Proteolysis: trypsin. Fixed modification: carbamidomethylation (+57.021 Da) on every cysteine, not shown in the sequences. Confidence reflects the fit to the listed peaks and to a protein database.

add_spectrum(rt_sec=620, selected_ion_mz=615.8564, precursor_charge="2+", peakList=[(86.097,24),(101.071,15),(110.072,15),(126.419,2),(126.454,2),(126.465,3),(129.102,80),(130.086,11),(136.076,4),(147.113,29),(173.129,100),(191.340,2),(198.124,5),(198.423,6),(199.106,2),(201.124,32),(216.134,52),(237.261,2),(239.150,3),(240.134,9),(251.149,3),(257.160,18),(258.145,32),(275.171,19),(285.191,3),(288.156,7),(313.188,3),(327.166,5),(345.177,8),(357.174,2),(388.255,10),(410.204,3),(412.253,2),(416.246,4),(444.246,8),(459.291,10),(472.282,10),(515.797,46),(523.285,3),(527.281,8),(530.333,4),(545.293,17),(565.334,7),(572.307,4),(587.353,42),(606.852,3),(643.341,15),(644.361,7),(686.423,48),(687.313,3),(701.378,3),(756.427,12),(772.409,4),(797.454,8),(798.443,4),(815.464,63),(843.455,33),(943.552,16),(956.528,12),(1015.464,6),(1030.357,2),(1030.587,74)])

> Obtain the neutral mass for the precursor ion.
1229.698 Da, the result of (m/z minus 1.00728) times 2.

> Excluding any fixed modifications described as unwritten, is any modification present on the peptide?
Nope.

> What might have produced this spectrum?
TVSKEVGAAIQK
Chance of being right: 0.99
Competing matches: -

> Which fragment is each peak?
86.10 (immonium L/I) | 101.07 (immonium Q) | 129.10 (y1-H2O) | 130.09 (y1-NH3) | 147.11 (y1) | 173.13 (a2) | 198.12 (int. SK-H2O) | 201.12 (b2) | 216.13 (int. SK) | 257.16 (y2-H2O) | 258.15 (y2-NH3) | 275.17 (y2) | 288.16 (b3) | 313.19 (int. AIQ) | 327.17 (int. SKE-H2O) | 345.18 (int. SKE) | 357.17 (int. EVGA) | 388.26 (y3) | 416.25 (b4) | 444.25 (int. VSKE) | 459.29 (y4) | 472.28 (y9^2+) | 515.80 (y10^2+) | 527.28 (b5-H2O) | 530.33 (y5) | 545.29 (b5) | 565.33 (y11^2+) | 587.35 (y6) | 606.85 (prec-H2O^2+) | 644.36 (b6) | 686.42 (y7) | 701.38 (b7) | 772.41 (b8) | 797.45 (y8-H2O) | 798.44 (y8-NH3) | 815.46 (y8) | 843.46 (b9) | 943.55 (y9) | 956.53 (b10) | 1030.59 (y10)

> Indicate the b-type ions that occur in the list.
b2, b3, b4, b5, b6, b7, b8, b9 and b10.

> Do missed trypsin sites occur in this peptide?
missed=1; after K4.